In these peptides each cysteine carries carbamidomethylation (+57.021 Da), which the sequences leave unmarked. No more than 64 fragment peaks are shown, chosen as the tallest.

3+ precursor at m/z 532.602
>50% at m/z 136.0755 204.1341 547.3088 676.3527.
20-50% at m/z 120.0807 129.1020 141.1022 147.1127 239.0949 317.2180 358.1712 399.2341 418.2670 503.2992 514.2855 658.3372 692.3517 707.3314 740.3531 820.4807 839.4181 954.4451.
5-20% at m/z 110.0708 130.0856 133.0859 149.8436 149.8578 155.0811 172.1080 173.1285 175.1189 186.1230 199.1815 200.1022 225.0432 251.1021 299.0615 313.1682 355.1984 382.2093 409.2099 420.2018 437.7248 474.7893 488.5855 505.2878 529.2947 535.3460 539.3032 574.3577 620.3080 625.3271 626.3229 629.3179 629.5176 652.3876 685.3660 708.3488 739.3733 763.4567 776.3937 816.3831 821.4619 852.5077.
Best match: QASLK(gg)DYEETIGK
Match confidence: very strong
Bonds covered: 9 of 12
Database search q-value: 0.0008
Source protein: Alpha-aminoadipic semialdehyde dehydrogenase (Aldh7a1, Q9DBF1)
Protein's organism: Mus musculus
Precursor neutral mass: 1594.784 Da
Order not fixed by the main ion series: Q1-A2, S3-K5
Peak assignments:
  136.0755 imm(Y)
  204.1341 y2
  676.3527 y6
  547.3088 y5
  954.4451 y8
  129.1020 y1-H2O
  839.4181 y7
  317.2180 y3
  418.2670 y4
  740.3531 b6-NH3
  658.3372 y6-H2O
  358.1712 internal-K(gg)D
  147.1127 y1
  529.2947 y5-H2O
  172.1080 a2
  382.2093 b4-H2O
  186.1230 y2-H2O
  739.3733 b6-H2O
  200.1022 b2
  625.3271 b5-NH3
  130.0856 y1-NH3
  313.1682 b5-NH3 2+

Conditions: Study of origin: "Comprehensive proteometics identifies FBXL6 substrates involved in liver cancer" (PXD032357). The origin of the sample is Mus musculus. Digest: trypsin. The peptide ions were fragmented by HCD; the mass spectrometer was Orbitrap Fusion.